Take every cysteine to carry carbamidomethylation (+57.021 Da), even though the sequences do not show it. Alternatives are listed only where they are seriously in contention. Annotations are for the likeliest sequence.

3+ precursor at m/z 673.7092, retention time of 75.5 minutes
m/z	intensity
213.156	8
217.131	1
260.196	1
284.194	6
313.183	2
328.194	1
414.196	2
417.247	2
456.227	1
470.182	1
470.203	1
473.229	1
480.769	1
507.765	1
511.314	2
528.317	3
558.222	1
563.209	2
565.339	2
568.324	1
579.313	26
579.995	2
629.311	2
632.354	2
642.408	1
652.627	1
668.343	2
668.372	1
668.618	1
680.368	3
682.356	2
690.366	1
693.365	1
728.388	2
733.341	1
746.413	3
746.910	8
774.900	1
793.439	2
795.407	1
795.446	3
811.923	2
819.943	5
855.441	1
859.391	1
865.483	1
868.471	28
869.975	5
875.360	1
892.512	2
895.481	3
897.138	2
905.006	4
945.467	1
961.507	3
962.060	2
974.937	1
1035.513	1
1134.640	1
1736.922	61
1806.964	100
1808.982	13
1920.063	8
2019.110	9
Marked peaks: 260.196 (y2), 565.339 (y5), 680.368 (y6), 793.439 (y7), 892.512 (y8), 1134.640 (y10), 632.354 (y11²⁺), 746.413 (y13²⁺), 819.943 (y14²⁺), 868.471 (y15²⁺), 579.313 (y15³⁺), 1806.964 (y16), 1920.063 (y17), 213.156 (b2), 284.194 (b3), 528.317 (b5), 895.481 (y16-NH3²⁺), 2019.110 (precursor)
Interpretation: VLAPFIDENKVLDAAYLK [confident]
Chemical formula: C95H151N21O27 | Calculated mass: 2018.1088 Da | Intensity explained: 58% | Bonds covered: 12 of 17 | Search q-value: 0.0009 | Protein: Exporter of the RND superfamily-like protein (Fjoh_0581, A5FME4) | Location: 129-146 | Protein's organism: Flavobacterium johnsoniae | Neutral mass: 2018.106 Da | Order not fixed by the main ion series: I6-D7, N9-K10, A14-Y16, L17-K18

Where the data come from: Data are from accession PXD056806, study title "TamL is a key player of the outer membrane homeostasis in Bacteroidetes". Sampled organism(s): Flavobacterium johnsoniae. The peptides result from digestion with trypsin. The mass spectrometer used for acquisition was timsTOF Pro.